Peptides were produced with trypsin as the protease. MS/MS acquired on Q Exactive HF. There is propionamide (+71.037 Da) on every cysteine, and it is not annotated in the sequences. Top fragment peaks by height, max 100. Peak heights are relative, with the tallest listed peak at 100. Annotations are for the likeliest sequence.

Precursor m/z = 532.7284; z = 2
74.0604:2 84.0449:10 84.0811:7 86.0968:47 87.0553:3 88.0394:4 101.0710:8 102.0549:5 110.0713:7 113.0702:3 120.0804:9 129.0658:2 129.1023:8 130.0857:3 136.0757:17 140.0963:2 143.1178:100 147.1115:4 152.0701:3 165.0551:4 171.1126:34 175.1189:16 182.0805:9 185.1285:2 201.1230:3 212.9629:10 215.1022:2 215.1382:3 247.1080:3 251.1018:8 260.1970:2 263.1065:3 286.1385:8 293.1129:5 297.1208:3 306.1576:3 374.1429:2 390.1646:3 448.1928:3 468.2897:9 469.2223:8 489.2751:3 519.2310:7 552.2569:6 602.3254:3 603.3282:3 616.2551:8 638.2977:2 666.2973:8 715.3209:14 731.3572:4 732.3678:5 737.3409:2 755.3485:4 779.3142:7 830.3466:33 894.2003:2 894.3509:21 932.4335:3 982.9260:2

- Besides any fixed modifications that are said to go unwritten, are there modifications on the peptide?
  Yes, this peptide has oxidation on M5.

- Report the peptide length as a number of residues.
  A total of 8 residues.

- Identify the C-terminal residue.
  It is arginine (R).

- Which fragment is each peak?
  imm(D) = 88.0394; imm(Y) = 136.0757; a2 = 143.1178; b2 = 171.1126; y1 = 175.1189; internal-VD = 215.1022; b3 = 286.1385; y2 = 306.1576; y5^2+ = 390.1646; y3 = 469.2223; y4-CH4SO = 552.2569; y4 = 616.2551; y5-CH4SO = 715.3209; y5 = 779.3142; y6-CH4SO = 830.3466; y6 = 894.3509

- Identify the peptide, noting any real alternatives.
  AVDYM[Oxidation]YMR
Confidence in the match: 99%